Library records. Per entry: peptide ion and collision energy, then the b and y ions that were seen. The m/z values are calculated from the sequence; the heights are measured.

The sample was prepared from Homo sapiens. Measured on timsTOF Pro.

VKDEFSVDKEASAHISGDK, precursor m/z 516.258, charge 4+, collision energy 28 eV
(228.171 31) <b2>
(262.140 14) <y2>
(319.161 14) <y3>
(328.672 50) <y6²⁺>
(406.193 56) <y4>
(407.706 27) <y8²⁺>
(443.225 47) <y9²⁺>
(507.746 33) <y10²⁺>
(519.277 70) <y5>
(571.794 37) <y11²⁺>
(619.309 5) <b5>
(629.307 100) <y12²⁺>
(656.336 26) <y6>
(668.325 5) <b12²⁺>
(678.841 12) <y13²⁺>
(706.341 33) <b6>
(722.357 27) <y14²⁺>
(727.373 6) <y7>
(795.892 34) <y15²⁺>
(814.405 6) <y8>
(885.442 13) <y9>
(917.926 30) <y17²⁺>
(1014.485 6) <y10>

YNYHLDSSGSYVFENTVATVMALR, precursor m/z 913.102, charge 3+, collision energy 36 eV
(278.114 19) <b2>
(288.203 25) <y2>
(359.240 51) <y3>
(441.177 15) <b3>
(481.279 38) <y9²⁺>
(490.281 62) <y4>
(538.300 34) <y10²⁺>
(562.736 41) <b10²⁺>
(578.236 16) <b4>
(589.349 40) <y5>
(602.821 40) <y11²⁺>
(644.267 94) <b11²⁺>
(676.356 23) <y12²⁺>
(690.397 87) <y6>
(691.320 5) <b5>
(693.802 43) <b12²⁺>
(761.434 100) <y7>
(767.336 25) <b13²⁺>
(806.347 19) <b6>
(807.421 19) <y14²⁺>
(831.857 31) <b14²⁺>
(850.937 13) <y15²⁺>
(860.502 71) <y8>
(879.448 14) <y16²⁺>
(888.879 6) <b15²⁺>
(893.379 14) <b7>
(939.402 39) <b16²⁺>
(961.550 25) <y9>
(980.411 23) <b8>
(988.937 19) <b17²⁺>
(1024.455 37) <b18²⁺>
(1037.432 24) <b9>
(1074.979 20) <b19²⁺>
(1075.593 33) <y10>
(1124.464 10) <b10>
(1149.065 17) <y21²⁺>
(1204.635 22) <y11>
(1225.552 21) <b22²⁺>
(1287.528 4) <b11>
(1351.704 27) <y12>
(1386.596 24) <b12>
(1533.664 10) <b13>

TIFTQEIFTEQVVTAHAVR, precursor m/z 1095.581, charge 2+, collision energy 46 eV
(215.139 60) <b2>
(345.224 43) <y3>
(362.207 15) <b3>
(463.255 25) <b4>
(482.283 50) <y4>
(553.320 42) <y5>
(591.314 17) <b5>
(654.368 66) <y6>
(720.356 65) <b6>
(753.437 100) <y7>
(833.440 30) <b7>
(852.505 24) <y8>
(980.509 27) <b8>
(980.564 30) <y9>
(1081.556 23) <b9>
(1109.606 14) <y10>
(1210.654 13) <y11>
(1357.722 18) <y12>
(1470.806 6) <y13>
(1599.849 29) <y14>

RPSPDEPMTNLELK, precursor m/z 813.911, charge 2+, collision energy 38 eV
(260.197 87) <y2>
(341.193 65) <b3>
(389.239 88) <y3>
(502.324 61) <y4>
(553.273 77) <b5>
(616.366 27) <y5>
(682.315 77) <b6>
(779.368 13) <b7>
(848.455 74) <y7>
(910.409 51) <b8>
(945.507 100) <y8>
(1011.456 24) <b9>
(1074.550 49) <y9>
(1125.499 13) <b10>
(1367.626 62) <b12>
(1470.714 14) <y13>
(1480.710 11) <b13>

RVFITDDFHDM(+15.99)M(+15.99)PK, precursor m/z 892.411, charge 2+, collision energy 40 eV
(244.166 70) <y2>
(391.201 100) <y3>
(403.245 64) <b3>
(538.236 83) <y4>
(653.263 40) <y5>
(732.404 43) <b6>
(847.431 58) <b7>
(937.391 25) <y7>
(994.499 39) <b8>
(1052.418 58) <y8>
(1246.585 68) <b10>
(1540.656 24) <b12>

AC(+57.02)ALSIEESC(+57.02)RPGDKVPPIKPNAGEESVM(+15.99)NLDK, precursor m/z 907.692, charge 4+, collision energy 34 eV
(232.075 42) <b2>
(262.140 31) <y2>
(303.112 63) <b3>
(416.196 47) <b4>
(503.228 61) <b5>
(616.312 18) <b6>
(710.325 45) <y13²⁺>
(822.403 8) <y7>
(887.417 100) <b16²⁺>
(927.967 40) <y17²⁺>
(951.445 53) <y8>
(977.501 38) <y18²⁺>
(1080.488 27) <y9>
(1105.059 21) <b20²⁺>
(1127.573 19) <y21²⁺>

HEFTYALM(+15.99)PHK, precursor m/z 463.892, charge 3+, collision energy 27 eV
(267.109 100) <b2>
(284.172 45) <y2>
(381.224 51) <y3>
(414.177 70) <b3>
(515.225 30) <b4>
(528.260 50) <y4>
(641.344 65) <y5>
(678.288 59) <b5>
(712.381 61) <y6>
(749.325 29) <b6>
(862.409 33) <b7>

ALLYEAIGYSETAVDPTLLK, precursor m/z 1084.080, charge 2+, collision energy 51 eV
(260.197 31) <y2>
(298.213 52) <b3>
(373.281 31) <y3>
(461.276 45) <b4>
(571.381 52) <y5>
(590.318 35) <b5>
(661.356 100) <b6>
(686.408 30) <y6>
(774.440 37) <b7>
(785.477 17) <y7>
(831.461 27) <b8>
(856.514 22) <y8>
(957.562 35) <y9>
(1081.556 33) <b10>
(1086.604 45) <y10>
(1173.636 6) <y11>
(1210.599 29) <b11>
(1336.699 23) <y12>
(1393.721 15) <y13>
(1506.805 14) <y14>

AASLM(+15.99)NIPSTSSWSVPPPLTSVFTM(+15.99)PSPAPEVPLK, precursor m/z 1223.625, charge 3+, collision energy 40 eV
(357.250 24) <y3>
(456.318 56) <y4>
(490.233 39) <b5>
(517.798 77) <y10²⁺>
(585.361 49) <y5>
(604.276 38) <b6>
(641.839 34) <y12²⁺>
(682.413 60) <y6>
(715.373 77) <y13²⁺>
(717.360 59) <b7>
(808.424 30) <y15²⁺>
(850.503 54) <y8>
(858.948 50) <y16²⁺>
(1034.588 52) <y10>
(1061.069 100) <y20²⁺>
(1089.525 60) <b11>
(1110.603 42) <y21²⁺>
(1154.119 33) <y22²⁺>
(1334.191 72) <y25²⁺>
(1429.740 9) <y13>
(1548.736 50) <b15>

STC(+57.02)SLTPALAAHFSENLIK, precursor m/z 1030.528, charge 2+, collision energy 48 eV
(349.118 40) <b3>
(373.281 37) <y3>
(436.150 100) <b4>
(549.234 30) <b5>
(616.366 19) <y5>
(650.281 31) <b6>
(703.398 26) <y6>
(747.334 26) <b7>
(818.371 25) <b8>
(850.467 61) <y7>
(987.526 19) <y8>
(1073.530 26) <b11>
(1129.600 7) <y10>
(1410.774 7) <y13>
(1624.906 17) <y15>

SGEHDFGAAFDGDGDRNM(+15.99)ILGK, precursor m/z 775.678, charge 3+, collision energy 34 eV
(274.103 8) <b3>
(317.218 41) <y3>
(411.162 79) <b4>
(424.245 56) <y7²⁺>
(481.758 79) <y8²⁺>
(510.269 74) <y9²⁺>
(526.189 58) <b5>
(567.728 67) <b11²⁺>
(596.293 100) <y11²⁺>
(673.258 34) <b6>
(691.381 69) <y6>
(727.341 52) <y13²⁺>
(730.279 24) <b7>
(798.378 7) <y15²⁺>
(801.316 27) <b8>
(817.827 53) <b16²⁺>
(826.888 42) <y16²⁺>
(872.353 71) <b9>
(900.423 37) <y17²⁺>
(948.366 10) <b18²⁺>
(957.936 46) <y18²⁺>
(1004.908 50) <b19²⁺>
(1026.466 50) <y19²⁺>
(1061.450 44) <b20²⁺>
(1089.961 29) <b21²⁺>
(1134.449 49) <b11>
(1134.557 36) <y10>
(1191.470 8) <b12>
(1191.579 33) <y11>
(1306.497 42) <b13>

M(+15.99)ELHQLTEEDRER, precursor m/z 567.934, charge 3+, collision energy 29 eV
(230.635 67) <y3²⁺>
(277.085 41) <b2>
(288.148 56) <y4²⁺>
(304.162 22) <y2>
(352.670 52) <y5²⁺>
(390.169 40) <b3>
(417.191 37) <y6²⁺>
(460.263 36) <y3>
(467.715 54) <y7²⁺>
(499.734 27) <b8²⁺>
(524.257 48) <y8²⁺>
(527.228 23) <b4>
(564.255 23) <b9²⁺>
(575.290 55) <y4>
(588.286 95) <y9²⁺>
(655.287 21) <b5>
(656.816 100) <y10²⁺>
(713.358 49) <y11²⁺>
(764.341 37) <b12²⁺>
(768.371 25) <b6>
(777.879 63) <y12²⁺>
(833.375 26) <y6>
(934.422 5) <y7>
(998.461 5) <b8>
(1047.506 26) <y8>
(1242.531 12) <b10>

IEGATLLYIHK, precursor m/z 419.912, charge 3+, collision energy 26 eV
(284.172 96) <y2>
(397.256 74) <y3>
(560.319 30) <y4>
(673.403 100) <y5>
(786.487 90) <y6>

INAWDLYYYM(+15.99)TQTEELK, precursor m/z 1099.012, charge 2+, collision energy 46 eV
(228.134 73) <b2>
(260.197 59) <y2>
(299.171 79) <b3>
(389.239 83) <y3>
(485.251 85) <b4>
(518.282 37) <y4>
(600.278 77) <b5>
(619.330 65) <y5>
(713.362 73) <b6>
(747.388 61) <y6>
(848.436 52) <y7>
(876.425 55) <b7>
(995.471 70) <y8>
(1039.488 54) <b8>
(1158.535 100) <y9>
(1202.552 51) <b9>
(1321.598 52) <y10>
(1450.635 65) <b11>
(1484.661 34) <y11>
(1578.693 15) <b12>
(1597.745 32) <y12>